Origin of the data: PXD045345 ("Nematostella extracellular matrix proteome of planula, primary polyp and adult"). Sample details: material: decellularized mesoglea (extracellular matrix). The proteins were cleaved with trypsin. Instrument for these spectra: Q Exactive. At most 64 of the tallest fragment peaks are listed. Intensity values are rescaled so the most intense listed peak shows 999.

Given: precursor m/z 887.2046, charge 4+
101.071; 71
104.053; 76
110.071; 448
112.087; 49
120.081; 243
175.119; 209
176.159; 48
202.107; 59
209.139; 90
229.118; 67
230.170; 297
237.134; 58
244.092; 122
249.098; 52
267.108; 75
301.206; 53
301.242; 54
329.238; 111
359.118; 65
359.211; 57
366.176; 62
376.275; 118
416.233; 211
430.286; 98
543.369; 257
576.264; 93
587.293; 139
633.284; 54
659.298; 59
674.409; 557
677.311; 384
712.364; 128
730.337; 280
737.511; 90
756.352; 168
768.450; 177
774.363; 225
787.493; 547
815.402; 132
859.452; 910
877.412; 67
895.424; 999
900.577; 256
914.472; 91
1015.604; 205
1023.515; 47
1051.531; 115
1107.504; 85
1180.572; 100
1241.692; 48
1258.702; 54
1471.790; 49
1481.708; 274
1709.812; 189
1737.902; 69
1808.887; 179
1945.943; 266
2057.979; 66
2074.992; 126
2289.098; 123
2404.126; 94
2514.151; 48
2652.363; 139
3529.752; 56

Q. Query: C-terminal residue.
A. That is arginine (R).

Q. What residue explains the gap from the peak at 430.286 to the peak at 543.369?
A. Peak-to-peak difference 113.083; matches leucine or isoleucine (L/I), residue mass 113.084.

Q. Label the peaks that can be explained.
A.
101.071: immonium Q
104.053: immonium M
110.071: immonium H
112.087: immonium R-NH3
120.081: immonium F
175.119: y_1
209.139: HV-CO internal
229.118: LD internal
230.170: intact tag
237.134: HV internal
244.092: DQ internal
249.098: EH-H2O internal
267.108: EH internal
301.242: a_1
329.238: b_1
359.118: DQD internal
366.176: VEH internal
430.286: b_2
543.369: b_3
674.409: b_4
787.493: b_5
877.412: y_8-H2O
895.424: y_8
900.577: b_6
1015.604: b_7
1107.504: y_10
1471.790: b_11
1481.708: y_13
1709.812: y_15
1737.902: b_13
1808.887: y_16
1945.943: y_17
2057.979: y_18-NH3
2074.992: y_18
2514.151: y_22-NH3

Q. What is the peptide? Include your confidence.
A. [TMT6plex]-VTLMLLDQDNVEHVIDAFRPDPSSSSFQR
Confidence in the match: confident, 99%

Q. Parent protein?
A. Uncharacterized protein (NEMVEDRAFT_v1g112390, A7SBN4), residues 411 to 439.

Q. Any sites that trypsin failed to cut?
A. No, none.

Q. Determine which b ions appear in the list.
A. b1, b2, b3, b4, b5, b6, b7, b11 and b13.

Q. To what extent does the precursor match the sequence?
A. The theoretical value, m/z 887.2029, yields a relative error of +2.0 ppm.